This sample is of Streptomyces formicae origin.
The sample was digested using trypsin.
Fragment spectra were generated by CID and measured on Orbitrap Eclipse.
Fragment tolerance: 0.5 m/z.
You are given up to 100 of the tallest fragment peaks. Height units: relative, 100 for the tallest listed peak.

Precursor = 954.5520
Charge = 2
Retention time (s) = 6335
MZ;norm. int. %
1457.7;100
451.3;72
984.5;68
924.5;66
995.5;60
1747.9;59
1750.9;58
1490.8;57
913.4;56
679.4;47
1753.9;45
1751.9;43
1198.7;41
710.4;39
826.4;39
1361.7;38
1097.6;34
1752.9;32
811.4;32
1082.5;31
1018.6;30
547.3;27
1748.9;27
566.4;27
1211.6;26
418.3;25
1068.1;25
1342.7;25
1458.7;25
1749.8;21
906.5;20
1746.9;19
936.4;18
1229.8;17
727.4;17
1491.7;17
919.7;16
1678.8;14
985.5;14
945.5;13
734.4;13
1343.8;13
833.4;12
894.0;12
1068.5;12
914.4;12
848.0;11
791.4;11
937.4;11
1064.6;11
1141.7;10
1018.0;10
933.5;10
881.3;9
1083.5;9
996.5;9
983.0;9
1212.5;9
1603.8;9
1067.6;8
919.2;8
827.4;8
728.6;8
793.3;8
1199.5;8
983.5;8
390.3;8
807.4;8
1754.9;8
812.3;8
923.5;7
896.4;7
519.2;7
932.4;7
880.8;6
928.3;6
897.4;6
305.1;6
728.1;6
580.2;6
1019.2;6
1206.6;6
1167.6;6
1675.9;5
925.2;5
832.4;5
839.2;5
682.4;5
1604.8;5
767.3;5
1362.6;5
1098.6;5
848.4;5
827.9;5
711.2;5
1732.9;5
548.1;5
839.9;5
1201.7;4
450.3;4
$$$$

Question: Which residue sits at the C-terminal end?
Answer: K, that is, lysine.

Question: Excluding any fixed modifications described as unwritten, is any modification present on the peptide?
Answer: Yes. What should be reported: a TMTpro tag on the N-terminus and a TMTpro tag on K11.

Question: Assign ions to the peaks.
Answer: y1 = 451.3 | y2 = 566.4 | y3 = 679.4 | y4 = 826.4 | y5 = 913.4 | y6 = 984.5 | y7 = 1097.6 | y8 = 1198.7 | y9 = 1361.7 | y10 = 1490.8 | b1 = 418.3 | b2 = 547.3 | b3 = 710.4 | b4 = 811.4 | b5 = 924.5 | b6 = 995.5 | b7 = 1082.5 | b8 = 1229.8 | b9 = 1342.7 | b10 = 1457.7 | b4-H2O = 793.3 | b5-H2O = 906.5 | b7-H2O = 1064.6 | b8-H2O = 1211.6 | a1 = 390.3 | a2 = 519.2 | a3 = 682.4 | a8 = 1201.7 | parent-H2O 2+ = 945.5 | b4 13C = 812.3 | y4 13C = 827.4 | y5 13C = 914.4 | y6 13C = 985.5 | b6 13C = 996.5 | b7 13C = 1083.5 | y7 13C = 1098.6 | y8 13C = 1199.5 | b8-H2O 13C = 1212.5 | y9 13C = 1362.6 | b10 13C = 1458.7 | y10 13C = 1491.7

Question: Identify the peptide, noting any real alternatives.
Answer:
#1 [TMTpro]-LEYTIASFLDK[TMTpro]: 99%